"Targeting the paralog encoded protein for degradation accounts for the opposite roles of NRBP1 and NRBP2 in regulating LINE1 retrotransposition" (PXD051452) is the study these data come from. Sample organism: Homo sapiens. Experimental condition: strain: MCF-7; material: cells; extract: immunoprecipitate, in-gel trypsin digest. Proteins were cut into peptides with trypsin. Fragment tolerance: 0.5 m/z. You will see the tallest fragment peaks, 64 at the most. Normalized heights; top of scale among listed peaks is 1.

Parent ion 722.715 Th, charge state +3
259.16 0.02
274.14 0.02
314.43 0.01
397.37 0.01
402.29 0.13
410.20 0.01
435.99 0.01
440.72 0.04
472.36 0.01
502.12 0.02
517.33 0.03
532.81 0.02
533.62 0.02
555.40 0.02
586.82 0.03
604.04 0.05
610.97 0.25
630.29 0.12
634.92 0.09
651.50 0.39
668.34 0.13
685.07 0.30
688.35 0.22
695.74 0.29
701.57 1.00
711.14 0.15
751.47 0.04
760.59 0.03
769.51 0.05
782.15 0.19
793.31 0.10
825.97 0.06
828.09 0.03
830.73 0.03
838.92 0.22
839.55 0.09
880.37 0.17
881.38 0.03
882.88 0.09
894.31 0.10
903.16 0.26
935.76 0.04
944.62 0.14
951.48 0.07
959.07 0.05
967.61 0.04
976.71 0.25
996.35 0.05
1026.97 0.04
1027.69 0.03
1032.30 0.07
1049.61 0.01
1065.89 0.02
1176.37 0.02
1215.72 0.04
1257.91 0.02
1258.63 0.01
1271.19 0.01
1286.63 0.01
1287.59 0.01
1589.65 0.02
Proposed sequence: LTM[+15.9949]QNLNDRLASYLDKVR (prob. 0.95)
Molecular formula: C92H156N28O30S
Bond coverage: 16 of 17
Ion assignments:
274.14: y2
402.29: y3
440.72: y7^2
517.33: y4
532.81: y9^2
604.04: b5
610.97: y10^2
630.29: y5
634.92: b11-H2O^2
651.50: y16^3
668.34: y11^2
685.07: y17^3
782.15: y13^2
793.31: y6
838.92: y14^2
880.37: y7
881.38: y7 13C
882.88: b15^2
894.31: y15-NH3^2 or y15-H2O^2
903.16: y15^2
951.48: y8
967.61: y16-H2O^2
976.71: y16^2
996.35: b17^2
1026.97: y17^2
1215.72: b10
1286.63: b11